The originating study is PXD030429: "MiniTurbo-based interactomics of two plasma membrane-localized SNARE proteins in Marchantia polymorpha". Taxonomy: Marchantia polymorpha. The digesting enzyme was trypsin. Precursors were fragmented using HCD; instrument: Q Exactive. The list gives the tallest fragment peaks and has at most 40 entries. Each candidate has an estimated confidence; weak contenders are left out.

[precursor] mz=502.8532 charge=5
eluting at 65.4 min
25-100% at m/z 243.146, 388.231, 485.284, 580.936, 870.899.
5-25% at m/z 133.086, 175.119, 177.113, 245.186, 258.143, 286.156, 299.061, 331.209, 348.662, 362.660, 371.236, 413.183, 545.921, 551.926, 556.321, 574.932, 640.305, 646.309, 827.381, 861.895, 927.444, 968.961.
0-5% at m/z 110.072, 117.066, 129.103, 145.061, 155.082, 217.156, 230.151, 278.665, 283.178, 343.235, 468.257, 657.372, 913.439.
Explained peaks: 175.119 = y1, 331.209 = y3, 388.231 = y4, 485.284 = y5, 243.146 = y5 2+, 556.321 = y6, 278.665 = y6 2+, 657.372 = y7, 145.061 = b2, 362.660 = b8 2+, 413.183 = b9 2+, 827.381 = b16 2+, 551.926 = b16 3+, 870.899 = b17 2+, 580.936 = b17 3+, 927.444 = b18 2+, 468.257 = y5-NH3, 861.895 = b17-H2O 2+, 968.961 = b19-H2O 2+, 117.066 = a2, 155.082 = internal PG, 110.072 = Imm-H
Best hit: GSDGRGGHTSEDRLLDSLTAPGGVR (0.90)
Modifications: none; Molecular formula: C101H168N36O39; Precursor mass error: +1.1 ppm; Cleavages seen: 11 of 24; Protein match: VHS domain-containing protein (AXG93_3005s1230, A0A176WLE0); Position in protein: 260-284; Protein's organism: Marchantia polymorpha; Measured neutral mass: 2509.230 Da; Residues whose order the peaks leave open: G1-S2, D3-H8, S10-D16, G23-V24